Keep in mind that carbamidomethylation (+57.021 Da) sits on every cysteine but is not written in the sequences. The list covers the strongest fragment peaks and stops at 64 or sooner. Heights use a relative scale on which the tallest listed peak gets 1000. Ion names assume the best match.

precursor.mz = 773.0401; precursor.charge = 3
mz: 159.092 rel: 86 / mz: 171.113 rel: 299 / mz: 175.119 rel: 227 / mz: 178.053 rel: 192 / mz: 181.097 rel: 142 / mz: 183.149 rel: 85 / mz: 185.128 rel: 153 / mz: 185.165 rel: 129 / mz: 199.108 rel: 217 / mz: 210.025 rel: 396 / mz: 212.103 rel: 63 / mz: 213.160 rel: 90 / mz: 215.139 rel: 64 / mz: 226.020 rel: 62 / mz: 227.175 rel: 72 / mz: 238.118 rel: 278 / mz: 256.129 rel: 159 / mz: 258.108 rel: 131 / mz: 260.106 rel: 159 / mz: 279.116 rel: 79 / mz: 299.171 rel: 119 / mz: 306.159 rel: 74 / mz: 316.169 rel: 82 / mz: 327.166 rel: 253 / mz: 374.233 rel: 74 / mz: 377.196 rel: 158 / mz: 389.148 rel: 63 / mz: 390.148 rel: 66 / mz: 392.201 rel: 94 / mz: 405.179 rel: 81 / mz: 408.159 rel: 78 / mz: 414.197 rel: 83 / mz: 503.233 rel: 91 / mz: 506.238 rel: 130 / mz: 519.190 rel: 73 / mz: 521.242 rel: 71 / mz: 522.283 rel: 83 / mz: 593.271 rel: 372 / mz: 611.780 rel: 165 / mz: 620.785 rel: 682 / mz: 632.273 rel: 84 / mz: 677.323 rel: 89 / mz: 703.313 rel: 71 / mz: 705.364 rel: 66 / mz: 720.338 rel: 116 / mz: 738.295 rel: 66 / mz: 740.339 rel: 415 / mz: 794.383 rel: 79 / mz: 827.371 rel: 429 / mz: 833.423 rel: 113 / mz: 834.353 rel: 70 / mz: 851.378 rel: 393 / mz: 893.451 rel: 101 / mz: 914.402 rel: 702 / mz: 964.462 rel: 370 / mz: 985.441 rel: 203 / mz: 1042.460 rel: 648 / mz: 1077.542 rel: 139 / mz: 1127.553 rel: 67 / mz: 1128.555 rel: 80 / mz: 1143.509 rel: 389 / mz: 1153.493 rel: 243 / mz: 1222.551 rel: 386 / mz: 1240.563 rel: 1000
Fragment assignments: {"internal PT-CO": 171.11, "y(1)": 175.12, "internal PT-H2O": 181.10, "b(2)": 185.13, "internal PT": 199.11, "internal LL": 227.18, "internal PTG-H2O": 238.12, "internal PTG": 256.13, "internal QE": 258.11, "internal MQ": 260.11, "internal FM": 279.12, "y(2)": 306.16, "b(3)": 316.17, "internal PTGA": 327.17, "y(3)": 377.20, "internal MQE": 389.15, "internal EFM-H2O": 390.15, "internal FML": 392.20, "internal QEF": 405.18, "internal EFM": 408.16, "internal PTGAS": 414.20, "y(4)": 506.24, "internal EFML": 521.24, "y(5)": 593.27, "y(12)-H2O++": 611.78, "y(12)++": 620.79, "y(13)++": 677.32, "b(6)-NH3": 703.31, "b(6)": 720.34, "y(6)": 740.34, "y(7)": 827.37, "b(7)-NH3": 834.35, "b(7)": 851.38, "y(8)": 914.40, "b(8)": 964.46, "y(9)": 985.44, "y(10)": 1042.46, "b(9)": 1077.54, "y(11)": 1143.51, "y(12)-H2O": 1222.55, "y(12)": 1240.56}
Candidate: LAMQEFMLLPTGASSFSEAMR
P(correct): 99%
Other possibilities: -
Modifications: none
Mass error: +1.4 ppm
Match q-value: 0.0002
From protein: Enolase (PLOB_00039438, A0ABN8MYC1)
Taxon: Porites lobata
Observed mass: 2316.098 Da
Order not shown by the fragments: L1-A2, Q4-F6

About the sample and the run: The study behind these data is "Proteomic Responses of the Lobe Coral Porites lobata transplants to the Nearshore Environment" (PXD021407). Species of origin: Porites lobata. Sample details: material: coral fragment; extract: host S9 post-mitochondrial protein fraction, tryptic digest. The protease here was trypsin. MS instrument: Q Exactive | fragmentation: HCD.